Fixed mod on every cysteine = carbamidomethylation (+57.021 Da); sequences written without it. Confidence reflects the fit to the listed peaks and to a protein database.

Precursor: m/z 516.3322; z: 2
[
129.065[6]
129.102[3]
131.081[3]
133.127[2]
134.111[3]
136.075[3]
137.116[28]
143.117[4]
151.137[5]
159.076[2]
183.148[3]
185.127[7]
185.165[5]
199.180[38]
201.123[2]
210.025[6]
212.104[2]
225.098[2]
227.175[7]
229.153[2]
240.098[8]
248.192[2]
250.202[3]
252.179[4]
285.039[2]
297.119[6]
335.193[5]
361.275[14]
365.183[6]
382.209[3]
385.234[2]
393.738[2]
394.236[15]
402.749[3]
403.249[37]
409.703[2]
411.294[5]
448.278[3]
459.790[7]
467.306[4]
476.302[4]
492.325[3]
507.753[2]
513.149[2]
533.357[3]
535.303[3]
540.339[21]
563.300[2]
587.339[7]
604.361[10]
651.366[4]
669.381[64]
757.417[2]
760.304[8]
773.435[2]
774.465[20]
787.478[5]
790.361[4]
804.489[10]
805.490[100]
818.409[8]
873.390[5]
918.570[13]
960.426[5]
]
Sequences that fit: {"LIK[+8.0142]EELIR[+10.0083]": "high, 99%"}
Modifications: a heavy SILAC label on K3 and a heavy SILAC label on R8 | Precursor mass error: -0.7 ppm | Matched intensity: 56% | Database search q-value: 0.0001 | Order not fixed by the main ion series: none
Marked peaks: {"y1": 185.127, "a2": 199.180, "b2": 227.175, "int IK[+8.0142]": 250.202, "y5++": 335.193, "y6++": 403.249, "y3": 411.294, "y7++": 459.790, "b4": 492.325, "y4": 540.339, "y5-H2O": 651.366, "y5": 669.381, "y6-H2O": 787.478, "y6": 805.490, "y7": 918.570}

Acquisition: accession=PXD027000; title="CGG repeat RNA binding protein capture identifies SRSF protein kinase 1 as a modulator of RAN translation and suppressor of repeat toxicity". Species: Homo sapiens. The study captures proteins bound to CGG repeat RNA inside cells to find regulators of repeat-associated non-AUG (RAN) translation in FXTAS. HEK293T cells were SILAC-labelled, with light cells expressing a PP7-tagged AUG-nLuc control RNA, medium cells a CGG100 repeat RNA and heavy cells a GGGGCC70 repeat RNA. Tagged RNAs were pulled down via FLAG-tagged PP7 coat protein under basal conditions or after thapsigargin-induced stress, in two independent experiments. Sample details: strain: HEK293T; material: cells; extract: FLAG pull-down of PP7-tagged RNA. The digesting enzyme was trypsin. Spectra from Orbitrap Fusion, fragmentation method HCD.